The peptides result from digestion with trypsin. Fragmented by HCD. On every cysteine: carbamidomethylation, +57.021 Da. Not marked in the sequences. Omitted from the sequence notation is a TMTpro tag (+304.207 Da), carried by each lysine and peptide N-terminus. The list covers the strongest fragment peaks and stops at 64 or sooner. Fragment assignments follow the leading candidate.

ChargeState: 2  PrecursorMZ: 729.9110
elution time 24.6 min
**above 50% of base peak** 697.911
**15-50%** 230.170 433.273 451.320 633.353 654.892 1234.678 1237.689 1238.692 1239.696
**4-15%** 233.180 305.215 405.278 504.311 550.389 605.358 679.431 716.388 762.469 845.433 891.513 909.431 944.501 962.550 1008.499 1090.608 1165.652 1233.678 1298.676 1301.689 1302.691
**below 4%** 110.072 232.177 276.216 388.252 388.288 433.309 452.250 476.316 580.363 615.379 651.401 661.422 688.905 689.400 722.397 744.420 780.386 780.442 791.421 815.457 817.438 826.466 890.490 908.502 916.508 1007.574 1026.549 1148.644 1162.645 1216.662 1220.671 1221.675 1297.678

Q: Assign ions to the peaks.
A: 305.22 (intact tag), 405.28 (a1), 433.27 (b1), 433.31 (y1-18), 451.32 (y1), 476.32 (a2), 504.31 (b2), 550.39 (y2), 605.36 (a3), 633.35 (b3), 661.42 (y3-18), 679.43 (y3), 697.91 (precursor-64^2), 716.39 (b4-64), 762.47 (y4-64), 780.39 (b4), 826.47 (y4), 845.43 (b5-64), 891.51 (y5-64), 909.43 (b5), 944.50 (b6-64), 962.55 (y6-64), 1008.50 (b6), 1026.55 (y6)

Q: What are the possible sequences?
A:
* QAEM[+15.9949]EVK (high, 99%)

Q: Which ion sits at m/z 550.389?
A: Ion: y2. m/z: 550.389. Corresponds to the last 2 residues (VK), charge 1+.

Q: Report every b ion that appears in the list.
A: b1, b2, b3, b4, b5 and b6.

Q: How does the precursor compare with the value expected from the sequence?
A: The calculated m/z equals 729.9095; accordingly, the error equals +2.0 ppm.

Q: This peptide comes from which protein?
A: UBX domain-containing protein 4 (UBXN4, Q92575, Homo sapiens), residues 302 to 308.